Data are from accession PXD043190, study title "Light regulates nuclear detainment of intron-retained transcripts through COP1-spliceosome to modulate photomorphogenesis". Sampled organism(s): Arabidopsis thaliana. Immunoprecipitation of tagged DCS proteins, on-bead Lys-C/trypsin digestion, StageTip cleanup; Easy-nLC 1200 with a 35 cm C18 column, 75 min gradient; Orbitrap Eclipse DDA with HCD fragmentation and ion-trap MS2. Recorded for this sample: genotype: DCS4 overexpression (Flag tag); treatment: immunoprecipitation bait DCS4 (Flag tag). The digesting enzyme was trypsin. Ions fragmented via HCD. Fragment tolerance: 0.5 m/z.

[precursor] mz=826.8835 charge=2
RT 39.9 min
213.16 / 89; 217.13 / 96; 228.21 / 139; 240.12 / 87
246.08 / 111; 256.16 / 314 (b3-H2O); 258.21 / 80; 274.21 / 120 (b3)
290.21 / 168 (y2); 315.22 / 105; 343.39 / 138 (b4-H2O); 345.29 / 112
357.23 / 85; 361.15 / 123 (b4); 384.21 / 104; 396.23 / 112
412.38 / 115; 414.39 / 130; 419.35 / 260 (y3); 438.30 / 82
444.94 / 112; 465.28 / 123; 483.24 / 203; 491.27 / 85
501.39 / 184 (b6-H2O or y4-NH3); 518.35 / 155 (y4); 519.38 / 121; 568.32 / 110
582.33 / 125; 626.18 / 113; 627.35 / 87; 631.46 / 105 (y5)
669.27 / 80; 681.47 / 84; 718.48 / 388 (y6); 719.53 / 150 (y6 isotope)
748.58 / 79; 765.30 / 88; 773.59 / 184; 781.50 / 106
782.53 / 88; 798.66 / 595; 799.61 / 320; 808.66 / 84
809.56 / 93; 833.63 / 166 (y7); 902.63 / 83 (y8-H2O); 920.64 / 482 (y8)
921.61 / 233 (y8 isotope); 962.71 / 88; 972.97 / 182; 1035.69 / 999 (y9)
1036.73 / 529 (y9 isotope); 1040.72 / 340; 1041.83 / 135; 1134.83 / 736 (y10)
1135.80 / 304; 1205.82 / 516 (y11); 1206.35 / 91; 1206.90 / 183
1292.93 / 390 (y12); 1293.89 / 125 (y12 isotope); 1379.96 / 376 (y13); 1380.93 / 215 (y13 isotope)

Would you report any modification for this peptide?
No, nothing to report.

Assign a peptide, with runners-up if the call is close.
SSVSSAVDSDSLVEDR
Probability correct: 99%

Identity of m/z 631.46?
For m/z 631.46, the assignment is y5: the last 5 residues (LVEDR), charge 1+.